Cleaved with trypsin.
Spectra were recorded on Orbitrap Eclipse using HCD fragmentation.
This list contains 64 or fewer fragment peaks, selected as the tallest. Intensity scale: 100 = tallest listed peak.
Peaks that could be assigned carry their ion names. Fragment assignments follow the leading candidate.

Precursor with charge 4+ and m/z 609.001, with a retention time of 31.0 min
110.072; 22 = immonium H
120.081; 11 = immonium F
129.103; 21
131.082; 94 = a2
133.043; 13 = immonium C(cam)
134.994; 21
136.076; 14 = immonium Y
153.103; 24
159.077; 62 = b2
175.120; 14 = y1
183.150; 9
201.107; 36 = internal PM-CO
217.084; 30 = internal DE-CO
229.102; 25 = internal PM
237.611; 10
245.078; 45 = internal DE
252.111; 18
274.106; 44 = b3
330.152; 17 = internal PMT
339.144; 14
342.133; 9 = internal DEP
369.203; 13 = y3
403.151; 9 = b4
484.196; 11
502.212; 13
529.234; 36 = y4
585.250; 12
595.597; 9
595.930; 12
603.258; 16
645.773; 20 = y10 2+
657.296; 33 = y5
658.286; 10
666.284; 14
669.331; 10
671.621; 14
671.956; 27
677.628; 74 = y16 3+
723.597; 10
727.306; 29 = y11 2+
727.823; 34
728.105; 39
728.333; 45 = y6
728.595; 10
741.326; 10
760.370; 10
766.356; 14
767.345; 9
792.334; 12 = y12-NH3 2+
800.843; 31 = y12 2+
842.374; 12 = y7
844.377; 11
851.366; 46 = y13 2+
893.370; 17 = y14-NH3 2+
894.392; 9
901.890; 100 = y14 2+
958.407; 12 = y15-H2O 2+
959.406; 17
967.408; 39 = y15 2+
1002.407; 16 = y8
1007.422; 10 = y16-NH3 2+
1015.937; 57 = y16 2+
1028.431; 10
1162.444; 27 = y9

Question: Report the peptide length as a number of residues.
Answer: The peptide is 20 residues long.

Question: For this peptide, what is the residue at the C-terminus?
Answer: That is arginine (R).

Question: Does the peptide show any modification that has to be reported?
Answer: Yes - carbamidomethylation on C12, carbamidomethylation on C13 and carbamidomethylation on C17.

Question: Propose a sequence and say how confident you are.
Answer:
- SADEPMTTFYKC(+57.02)C(+57.02)NAQC(+57.02)GHR (high, 99%)

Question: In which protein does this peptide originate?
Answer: DNA-directed RNA polymerase III subunit RPC10 (POLR3K, Q9Y2Y1), residues 86 to 105.

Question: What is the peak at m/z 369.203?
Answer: The peak at m/z 369.203 is the ion y3, which here means the last 3 residues (GHR), charge 1+.

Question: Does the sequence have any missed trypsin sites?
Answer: n = 1; after K11.

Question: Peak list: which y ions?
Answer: y1, y3, y4, y5, y6, y7, y8, y9, y10, y11, y12, y13, y14, y15 and y16.